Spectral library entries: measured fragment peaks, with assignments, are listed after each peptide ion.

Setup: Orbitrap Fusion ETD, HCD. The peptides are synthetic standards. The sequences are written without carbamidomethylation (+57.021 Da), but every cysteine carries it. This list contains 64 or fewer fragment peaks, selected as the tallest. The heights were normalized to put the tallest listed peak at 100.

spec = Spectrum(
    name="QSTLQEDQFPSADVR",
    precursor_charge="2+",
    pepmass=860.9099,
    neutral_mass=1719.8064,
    mz_array=[101.0707, 120.0807, 129.1021, 136.0758, 147.1126, 147.4011, 147.4123, 171.0769, 175.1183, 178.2157, 185.1647, 198.0877, 213.1590, 216.0979, 242.1497, 249.1239, 258.1087, 274.1869, 282.1111, 283.1430, 299.1355, 317.1453, 371.1548, 373.1376, 385.2086, 389.2155, 394.2097, 395.1923, 412.2205, 413.2056, 414.2142, 430.2300, 541.2666, 547.2866, 615.2847, 644.3365, 670.3124, 744.3412, 784.3508, 791.4035, 831.3577, 843.4135, 851.9100, 852.4072, 902.4433, 919.4604, 930.4265, 994.4145, 1018.5142, 1034.4886, 1059.4510, 1060.4681, 1089.5657, 1123.4652, 1146.5363, 1163.5297, 1259.5814, 1274.5829, 1291.5936, 1323.5938, 1404.6816, 1405.7042, 1505.7150, 1509.6499],
    intensity_array=[12, 4, 10, 4, 4, 5, 5, 5, 22, 14, 25, 9, 13, 22, 10, 4, 9, 97, 4, 4, 19, 14, 4, 9, 13, 5, 4, 4, 13, 15, 10, 4, 5, 11, 4, 100, 4, 4, 4, 37, 13, 11, 24, 42, 14, 27, 10, 15, 9, 42, 15, 5, 13, 10, 9, 40, 4, 17, 25, 9, 5, 4, 10, 10],
    label=["a(1)", "imm F", "", "", "", "", "", "", "y(1)", "", "", "b(2)-H2O", "", "b(2)", "int(LQ)", "", "int(QE)", "y(2)", "", "", "b(3)-H2O", "b(3)", "int(PSAD)", "int(QED)", "", "y(3)", "", "", "b(4)-H2O", "b(4)-NH3", "", "b(4)", "b(5)-NH3", "y(5)", "", "y(6)", "b(6)-NH3", "", "b(7)-H2O", "y(7)", "", "", "parent-H2O^2", "parent-NH3^2", "y(8)-NH3", "y(8)", "b(8)", "", "", "y(9)", "", "b(9)-NH3", "", "", "", "y(10)", "", "", "y(11)", "", "y(12)", "y(12) isotope", "y(13)", ""]
)
Chance of being right: 99%

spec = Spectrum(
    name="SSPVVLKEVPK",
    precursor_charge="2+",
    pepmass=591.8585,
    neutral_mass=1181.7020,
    mz_array=[110.0709, 120.0807, 129.0663, 129.1024, 130.0861, 136.0753, 147.0767, 147.1126, 147.4117, 159.0910, 166.0859, 169.1333, 175.0714, 175.1186, 178.2130, 197.1283, 211.1089, 226.1545, 228.1337, 244.1366, 244.1650, 247.1098, 254.1134, 272.1242, 284.1621, 296.1967, 343.1959, 343.2360, 371.1898, 406.7671, 409.2776, 456.2996, 470.2587, 472.2747, 495.8217, 504.8256, 537.3739, 541.3749, 548.3469, 565.3343, 569.3647, 582.8577, 583.3480, 600.3704, 666.4221, 666.7951, 668.4300, 688.4335, 710.3694, 711.3705, 713.4547, 736.3375, 744.8463, 745.3451, 763.3792, 765.4874, 800.8577, 812.5251, 840.4865, 911.5900, 939.5497, 1008.6406],
    intensity_array=[4, 3, 2, 9, 3, 3, 7, 4, 2, 1, 5, 12, 5, 1, 3, 11, 1, 6, 3, 1, 25, 1, 6, 2, 1, 6, 3, 4, 5, 3, 1, 3, 3, 3, 2, 100, 1, 1, 5, 3, 5, 5, 3, 6, 3, 1, 2, 1, 3, 3, 15, 1, 4, 4, 3, 10, 3, 24, 3, 7, 9, 12],
    label=["", "", "", "y(1)-H2O", "y(1)-NH3", "", "a(2)", "y(1)", "", "", "", "int(PV-CO)", "b(2)", "", "", "int(PV)", "", "y(2)-H2O", "", "", "y(2)", "", "b(3)-H2O", "b(3)", "int(SPV)", "int(PVV)", "a(4)", "y(3)", "b(4)", "y(7)^2", "int(PVVL)", "y(8)^2", "b(5)", "y(4)", "y(9)-H2O^2", "y(9)^2", "int(PVVLK)", "", "y(10)^2", "b(6)-H2O", "", "parent-H2O^2", "b(6)", "y(5)", "int(PVVLKE)", "", "", "", "", "", "y(6)", "", "", "", "", "", "", "y(7)", "b(8)", "y(8)", "b(9)", "y(9)"]
)
Chance of being right: 99%

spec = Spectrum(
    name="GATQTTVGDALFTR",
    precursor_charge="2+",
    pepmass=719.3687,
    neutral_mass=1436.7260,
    mz_array=[101.0713, 120.0807, 129.0664, 129.1024, 143.1185, 147.1129, 171.1127, 173.0927, 175.1186, 178.2176, 185.0925, 212.1027, 221.1281, 226.1197, 229.1291, 230.1133, 242.1494, 249.1244, 261.1563, 276.1678, 313.1507, 325.1867, 331.1699, 340.1598, 343.1958, 360.2229, 401.2205, 414.2007, 418.1414, 423.2440, 441.2118, 444.2590, 459.2218, 462.2702, 489.2722, 519.2960, 524.2508, 529.2733, 536.3202, 560.3017, 595.8096, 607.3568, 623.3173, 624.3021, 641.3259, 646.3370, 663.3078, 701.3623, 701.8508, 710.3597, 722.3849, 777.3542, 779.4036, 878.4702, 890.4411, 947.4586, 976.4985, 979.5201, 1080.5673, 1094.5289, 1191.6061, 1195.5710, 1196.5771, 1208.6288],
    intensity_array=[7, 10, 6, 11, 5, 9, 21, 7, 9, 6, 6, 27, 10, 6, 9, 39, 16, 5, 17, 7, 8, 16, 6, 10, 8, 10, 7, 7, 6, 10, 7, 5, 6, 5, 8, 5, 5, 11, 6, 6, 8, 40, 6, 5, 7, 10, 9, 10, 7, 10, 10, 55, 100, 50, 12, 50, 6, 61, 58, 21, 6, 5, 6, 7],
    label=["a(2)", "imm F", "b(2)", "", "", "", "", "int(AT)", "y(1)", "", "", "b(3)-H2O", "int(FT-CO)", "", "", "b(3)", "", "int(FT)", "int(LF)", "y(2)", "", "", "", "b(4)-H2O", "", "", "", "", "", "", "b(5)-H2O", "", "b(5)", "", "", "y(4)-NH3", "", "", "y(4)", "", "y(11)-H2O^2", "y(5)", "", "", "b(7)-H2O", "y(12)-H2O^2", "", "", "", "parent-H2O^2", "y(6)", "", "y(7)", "y(8)", "", "", "", "y(9)", "y(10)", "", "y(11)-NH3", "", "", "y(11)"]
)
Chance of being right: 99%

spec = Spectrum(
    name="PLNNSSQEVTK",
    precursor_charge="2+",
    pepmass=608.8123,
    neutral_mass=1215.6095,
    mz_array=[102.0547, 104.1480, 110.0711, 111.8297, 117.1010, 117.9974, 121.6541, 129.1021, 130.0860, 133.0438, 147.1125, 163.3811, 178.2161, 183.1488, 211.1435, 228.1339, 239.1131, 248.1597, 251.1502, 266.0300, 276.1013, 291.1676, 325.1850, 347.2281, 378.0010, 411.2385, 439.2279, 476.2688, 495.2263, 526.2661, 543.2645, 558.7560, 560.2861, 580.7639, 587.2797, 591.2958, 599.2501, 599.7952, 600.2975, 691.3607, 741.3301, 778.3931, 870.3916, 875.3974, 878.3724, 892.4343, 893.4210, 952.4235, 969.4625, 971.4375, 979.4357, 989.4540, 990.4702, 1006.4797, 1017.4636, 1119.5703, 1120.5580],
    intensity_array=[1, 1, 4, 2, 2, 2, 2, 15, 4, 2, 15, 2, 9, 77, 36, 4, 10, 21, 3, 2, 4, 3, 19, 10, 2, 2, 4, 3, 2, 3, 2, 4, 4, 3, 3, 3, 3, 9, 39, 16, 3, 22, 10, 4, 5, 33, 4, 4, 7, 3, 16, 13, 3, 100, 3, 31, 9],
    label=["imm E", "", "", "", "", "", "", "y(1)-H2O", "y(1)-NH3", "", "y(1)", "", "", "a(2)", "b(2)", "int(LN)", "", "y(2)", "", "", "", "", "b(3)", "y(3)", "", "a(4)", "b(4)", "y(4)", "y(9)-NH3^2", "b(5)", "", "", "y(10)^2", "", "", "", "", "", "parent-NH3^2", "y(6)", "", "y(7)", "b(8)", "", "", "y(8)", "", "b(9)-NH3", "b(9)", "", "", "y(9)-NH3", "y(9)-NH3 isotope", "y(9)", "", "y(10)", "y(10) isotope"]
)
Chance of being right: 99%

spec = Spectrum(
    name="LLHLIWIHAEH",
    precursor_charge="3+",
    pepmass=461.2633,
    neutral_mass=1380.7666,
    mz_array=[110.0712, 120.0807, 129.1021, 130.0648, 136.0753, 147.1127, 156.0766, 159.0913, 166.0606, 199.1802, 209.1029, 223.1549, 227.1748, 234.1234, 247.1105, 251.1497, 267.1082, 272.1785, 285.1189, 287.1384, 292.1429, 300.1716, 303.6530, 315.1323, 320.1373, 330.1816, 338.1449, 346.2227, 348.1325, 356.1556, 358.1754, 364.2335, 370.5394, 385.8726, 388.1787, 396.6929, 400.7312, 413.2567, 423.5666, 436.2471, 437.2321, 449.5833, 453.2344, 475.2030, 477.3187, 493.2144, 500.7706, 508.2665, 509.7757, 522.3194, 550.3134, 578.3065, 590.4025, 606.2966, 635.3955, 637.3041, 663.3959, 750.3922, 776.4822, 792.3779, 863.4832, 905.4643, 1000.5316, 1018.5467],
    intensity_array=[71, 15, 7, 4, 4, 4, 33, 16, 4, 51, 6, 25, 12, 5, 25, 44, 9, 5, 14, 19, 4, 6, 5, 4, 14, 12, 10, 15, 16, 29, 35, 37, 4, 100, 5, 14, 9, 4, 19, 5, 4, 4, 13, 5, 13, 49, 6, 4, 16, 5, 15, 32, 12, 18, 4, 6, 14, 6, 12, 26, 4, 20, 5, 8],
    label=["imm H", "", "", "", "", "", "y(1)", "imm W", "", "a(2)", "int(HA)", "int(LH-CO)", "b(2)", "", "y(4)^2", "int(LH)", "y(2)-H2O", "int(IW-CO)", "y(2)", "", "", "int(IW)", "y(5)^2", "", "", "", "y(3)-H2O", "b(3)-H2O", "", "y(3)", "", "b(3)", "", "y(9)^3", "", "y(6)^2", "", "int(LIW)", "y(10)^3", "", "int(WIH)", "", "y(7)^2", "y(4)-H2O", "b(4)", "y(4)", "y(8)-H2O^2", "int(WIHA)", "y(8)^2", "", "int(HLIW)", "y(9)^2", "b(5)", "y(5)", "", "", "", "", "b(6)", "y(6)", "", "y(7)", "y(8)-H2O", "y(8)"]
)
Chance of being right: 99%

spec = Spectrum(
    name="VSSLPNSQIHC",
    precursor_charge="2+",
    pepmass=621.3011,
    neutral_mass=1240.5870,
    mz_array=[110.0713, 120.0803, 129.1022, 136.0752, 141.1017, 147.1125, 155.1176, 159.1126, 166.0602, 169.0970, 173.1282, 178.2131, 179.0483, 183.1129, 187.1074, 201.1234, 211.1075, 212.1024, 233.1283, 235.1184, 238.1182, 251.1492, 256.1287, 261.1238, 270.1436, 274.1394, 288.1534, 299.1340, 316.1067, 323.2079, 341.2176, 351.2031, 359.2283, 362.1374, 369.2124, 372.2249, 387.2253, 409.1805, 419.1851, 419.6797, 427.1930, 428.1916, 484.7335, 491.2511, 512.2790, 519.2431, 523.2500, 540.2806, 557.2422, 612.2980, 644.2830, 649.3403, 659.3259, 660.3149, 677.3337, 724.3315, 731.3138, 758.3232, 837.3602, 838.3529, 855.3766, 968.4603, 1055.4941, 1142.5214],
    intensity_array=[3, 1, 3, 1, 1, 1, 3, 7, 1, 4, 6, 1, 3, 1, 11, 3, 1, 3, 1, 1, 16, 2, 47, 1, 4, 11, 1, 1, 19, 2, 10, 2, 8, 1, 8, 2, 2, 1, 2, 4, 6, 37, 5, 2, 2, 2, 2, 6, 2, 1, 8, 3, 1, 1, 14, 1, 2, 7, 3, 4, 100, 4, 10, 5],
    label=["imm H", "", "", "", "", "", "", "a(2)", "", "b(2)-H2O", "int(SL-CO)", "", "y(1)", "int(SL-H2O)", "b(2)", "int(SL)", "", "int(PN)", "", "", "", "int(IH)", "b(3)-H2O", "", "int(SSL-H2O)", "b(3)", "int(SSL)", "int(PNS)", "y(2)", "", "", "", "a(4)", "", "b(4)-H2O", "", "b(4)", "", "y(7)-H2O^2", "y(7)-NH3^2", "int(PNSQ)", "y(7)^2", "y(8)^2", "", "", "y(9)-H2O^2", "", "int(PNSQI)", "", "parent-H2O^2", "y(5)", "", "", "", "int(PNSQIH)", "", "", "y(6)", "y(7)-H2O", "y(7)-NH3", "y(7)", "y(8)", "y(9)", "y(10)"]
)
Chance of being right: 99%